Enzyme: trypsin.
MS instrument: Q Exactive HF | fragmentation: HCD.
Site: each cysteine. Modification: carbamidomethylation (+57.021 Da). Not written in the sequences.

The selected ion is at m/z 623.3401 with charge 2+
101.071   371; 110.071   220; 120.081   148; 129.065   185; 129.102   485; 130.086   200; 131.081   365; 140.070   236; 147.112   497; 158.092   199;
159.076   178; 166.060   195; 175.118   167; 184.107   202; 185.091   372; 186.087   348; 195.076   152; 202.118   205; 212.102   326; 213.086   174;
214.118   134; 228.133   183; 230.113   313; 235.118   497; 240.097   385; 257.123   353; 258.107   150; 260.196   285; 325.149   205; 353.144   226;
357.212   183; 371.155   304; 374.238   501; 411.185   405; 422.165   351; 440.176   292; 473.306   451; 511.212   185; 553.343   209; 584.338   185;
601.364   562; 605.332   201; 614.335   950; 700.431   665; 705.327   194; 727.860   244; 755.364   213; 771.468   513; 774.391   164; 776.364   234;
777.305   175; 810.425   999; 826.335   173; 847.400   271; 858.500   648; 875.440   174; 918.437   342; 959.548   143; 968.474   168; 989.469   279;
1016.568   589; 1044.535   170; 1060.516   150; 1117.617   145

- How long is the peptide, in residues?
  12 amino acid residues.

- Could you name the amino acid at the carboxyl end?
  Lysine [K].

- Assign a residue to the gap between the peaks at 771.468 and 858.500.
  The residue matching the gap of 87.032 is serine (S), residue mass 87.032.

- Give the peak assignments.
  - y1 +K, 147.112
- y2 +L, 260.196
- y3 +N, 374.238
- y4 +V, 473.306
- y5 +Q, 601.364
- y6 +V, 700.431
- y7 +A, 771.468
- y8 +S, 858.500
- y9 +T, 959.548
- y10 +G, 1016.568
- y11 +T, 1117.617
- b2 +QT, 230.113
- y1-H2O, 129.102
- y1-NH3, 130.086
- y3-NH3, 357.212
- y5-NH3, 584.338
- b2-H2O, 212.102
- b2-NH3, 213.086
- b4-NH3, 371.155
- b8-H2O, 755.364
- b10-H2O, 968.474
- a1, 101.071
- a2, 202.118
- parent-H2O++, 614.335
- internal TG-CO, 131.081
- internal TG, 159.076
- internal VN, 214.118
- internal VQ, 228.133

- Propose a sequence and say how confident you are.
  * QTGTSAVQVNLK [almost certain]

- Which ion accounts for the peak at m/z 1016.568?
  m/z 1016.568: y10, the last 10 residues (GTSAVQVNLK), charge 1+.

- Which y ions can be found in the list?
  y1, y2, y3, y4, y5, y6, y7, y8, y9, y10 and y11.

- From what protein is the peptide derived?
  Uncharacterized protein LOC116303578 (LOC116303578, A0A6P8IQ28, Actinia tenebrosa), residues 1559 to 1570.